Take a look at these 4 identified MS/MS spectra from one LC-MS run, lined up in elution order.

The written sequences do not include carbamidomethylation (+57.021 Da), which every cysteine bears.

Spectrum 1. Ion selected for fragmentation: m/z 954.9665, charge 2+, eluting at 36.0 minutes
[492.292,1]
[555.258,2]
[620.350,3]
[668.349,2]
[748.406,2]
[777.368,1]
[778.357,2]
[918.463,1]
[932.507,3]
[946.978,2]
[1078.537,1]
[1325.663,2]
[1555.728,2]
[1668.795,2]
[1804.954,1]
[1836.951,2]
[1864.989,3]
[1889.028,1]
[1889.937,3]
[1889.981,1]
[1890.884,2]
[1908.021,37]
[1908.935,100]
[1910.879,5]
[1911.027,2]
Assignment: LQLHQQGGTDYLTFCK (0.90)
Molecular formula: C84H129N23O26S | Mass error: -0.8 ppm | Bond coverage: 5 of 15 | Precursor neutral mass: 1907.918 Da | Residues whose order the peaks leave open: L1-H4, G7-Y11, T13-K16
Labelled peaks:
[492.292,1] (b4)
[555.258,2] (y4)
[620.350,3] (b5)
[668.349,2] (y5)
[748.406,2] (b6)
[777.368,1] (unassigned)
[778.357,2] (unassigned)
[918.463,1] (unassigned)
[932.507,3] (unassigned)
[946.978,2] (unassigned)
[1078.537,1] (unassigned)
[1325.663,2] (unassigned)
[1555.728,2] (unassigned)
[1668.795,2] (unassigned)
[1804.954,1] (unassigned)
[1836.951,2] (unassigned)
[1864.989,3] (unassigned)
[1889.028,1] (unassigned)
[1889.937,3] (unassigned)
[1889.981,1] (unassigned)
[1890.884,2] (unassigned)
[1908.021,37] (unassigned)
[1908.935,100] (unassigned)
[1910.879,5] (unassigned)
[1911.027,2] (unassigned)

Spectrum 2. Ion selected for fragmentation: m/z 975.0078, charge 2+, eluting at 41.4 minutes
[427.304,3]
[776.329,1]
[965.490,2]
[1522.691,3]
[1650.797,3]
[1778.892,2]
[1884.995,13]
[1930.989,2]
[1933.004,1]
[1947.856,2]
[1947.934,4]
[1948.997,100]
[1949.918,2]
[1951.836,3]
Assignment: GIKKPIEFM[Oxidation]IYFM[Oxidation]DGK (0.90)
Molecular formula: C91H141N19O24S2 | Mass error: +8.8 ppm | Bond coverage: 4 of 15 | Precursor neutral mass: 1948.001 Da | Residues whose order the peaks leave open: G1-I2, P5-I10, Y11-K16
Labelled peaks:
[427.304,3] (b4)
[776.329,1] (y6)
[965.490,2] (unassigned)
[1522.691,3] (y12)
[1650.797,3] (y13)
[1778.892,2] (y14)
[1884.995,13] (unassigned)
[1930.989,2] (unassigned)
[1933.004,1] (unassigned)
[1947.856,2] (unassigned)
[1947.934,4] (unassigned)
[1948.997,100] (prec)
[1949.918,2] (unassigned)
[1951.836,3] (unassigned)

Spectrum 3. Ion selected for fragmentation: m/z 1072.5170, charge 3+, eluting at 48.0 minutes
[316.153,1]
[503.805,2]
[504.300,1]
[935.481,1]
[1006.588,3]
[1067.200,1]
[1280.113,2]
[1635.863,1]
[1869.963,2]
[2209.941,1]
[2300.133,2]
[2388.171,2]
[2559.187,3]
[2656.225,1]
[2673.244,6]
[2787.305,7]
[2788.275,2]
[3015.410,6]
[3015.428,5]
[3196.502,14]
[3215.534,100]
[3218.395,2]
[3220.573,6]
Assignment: SIDLNNGDSSDDISFNEGSEIPLGSITYKK (0.90)
Molecular formula: C137H215N35O54 | Mass error: +4.3 ppm | Bond coverage: 9 of 29 | Precursor neutral mass: 3214.529 Da | Residues whose order the peaks leave open: S1-I2, G7-S9, S10-I13, S14-F15, N16-I21, P22-K30
Labelled peaks:
[316.153,1] (b3)
[503.805,2] (y9²⁺)
[504.300,1] (unassigned)
[935.481,1] (y17²⁺)
[1006.588,3] (y9)
[1067.200,1] (unassigned)
[1280.113,2] (y24²⁺)
[1635.863,1] (y15)
[1869.963,2] (y17)
[2209.941,1] (b21)
[2300.133,2] (y21)
[2388.171,2] (unassigned)
[2559.187,3] (y24)
[2656.225,1] (y25-NH3)
[2673.244,6] (y25)
[2787.305,7] (y26)
[2788.275,2] (unassigned)
[3015.410,6] (y28)
[3015.428,5] (unassigned)
[3196.502,14] (unassigned)
[3215.534,100] (prec)
[3218.395,2] (unassigned)
[3220.573,6] (unassigned)

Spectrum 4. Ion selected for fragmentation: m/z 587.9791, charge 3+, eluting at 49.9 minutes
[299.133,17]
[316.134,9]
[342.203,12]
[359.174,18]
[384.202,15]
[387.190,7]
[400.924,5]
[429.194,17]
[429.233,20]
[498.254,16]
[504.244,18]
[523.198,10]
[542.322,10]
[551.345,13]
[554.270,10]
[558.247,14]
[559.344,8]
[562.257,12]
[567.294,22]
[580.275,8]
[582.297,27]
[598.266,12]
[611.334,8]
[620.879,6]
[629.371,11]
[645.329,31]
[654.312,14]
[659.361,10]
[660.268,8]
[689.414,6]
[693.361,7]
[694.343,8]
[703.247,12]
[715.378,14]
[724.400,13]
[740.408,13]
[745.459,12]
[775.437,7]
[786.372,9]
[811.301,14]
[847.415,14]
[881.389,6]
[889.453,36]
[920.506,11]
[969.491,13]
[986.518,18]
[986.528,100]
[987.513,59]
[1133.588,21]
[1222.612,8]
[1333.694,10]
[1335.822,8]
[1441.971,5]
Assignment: SEVIISFPNSEGILEK (0.90)
Molecular formula: C79H128N18O27 | Mass error: -2.4 ppm | Bond coverage: 7 of 15 | Precursor neutral mass: 1760.915 Da | Residues whose order the peaks leave open: S1-I4, S10-E11, G12-K16
Labelled peaks:
[299.133,17] (internal-PNS)
[316.134,9] (unassigned)
[342.203,12] (internal-EVI)
[359.174,18] (unassigned)
[384.202,15] (unassigned)
[387.190,7] (unassigned)
[400.924,5] (unassigned)
[429.194,17] (unassigned)
[429.233,20] (b4)
[498.254,16] (unassigned)
[504.244,18] (unassigned)
[523.198,10] (unassigned)
[542.322,10] (b5)
[551.345,13] (unassigned)
[554.270,10] (unassigned)
[558.247,14] (unassigned)
[559.344,8] (y5)
[562.257,12] (unassigned)
[567.294,22] (y10²⁺)
[580.275,8] (unassigned)
[582.297,27] (prec-NH3³⁺)
[598.266,12] (unassigned)
[611.334,8] (b6-H2O)
[620.879,6] (unassigned)
[629.371,11] (unassigned)
[645.329,31] (unassigned)
[654.312,14] (unassigned)
[659.361,10] (unassigned)
[660.268,8] (unassigned)
[689.414,6] (unassigned)
[693.361,7] (unassigned)
[694.343,8] (unassigned)
[703.247,12] (unassigned)
[715.378,14] (y13-NH3²⁺)
[724.400,13] (unassigned)
[740.408,13] (unassigned)
[745.459,12] (unassigned)
[775.437,7] (unassigned)
[786.372,9] (unassigned)
[811.301,14] (unassigned)
[847.415,14] (unassigned)
[881.389,6] (unassigned)
[889.453,36] (y8)
[920.506,11] (unassigned)
[969.491,13] (b9-H2O)
[986.518,18] (y9)
[986.528,100] (unassigned)
[987.513,59] (b9)
[1133.588,21] (y10)
[1222.612,8] (unassigned)
[1333.694,10] (y12)
[1335.822,8] (unassigned)
[1441.971,5] (unassigned)

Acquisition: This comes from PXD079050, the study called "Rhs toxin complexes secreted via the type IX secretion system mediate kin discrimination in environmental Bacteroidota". The origin of the sample is Chryseobacterium nematophagum. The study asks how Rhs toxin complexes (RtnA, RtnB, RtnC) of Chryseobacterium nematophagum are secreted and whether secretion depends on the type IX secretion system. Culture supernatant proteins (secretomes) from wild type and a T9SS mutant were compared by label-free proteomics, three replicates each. Conditions of this sample: material: culture supernatant (secreted proteins); genotype: wild type; time: overnight culture; extract: TCA precipitation. Proteins were proteolysed with trypsin. Mass spectrometer used: timsTOF HT.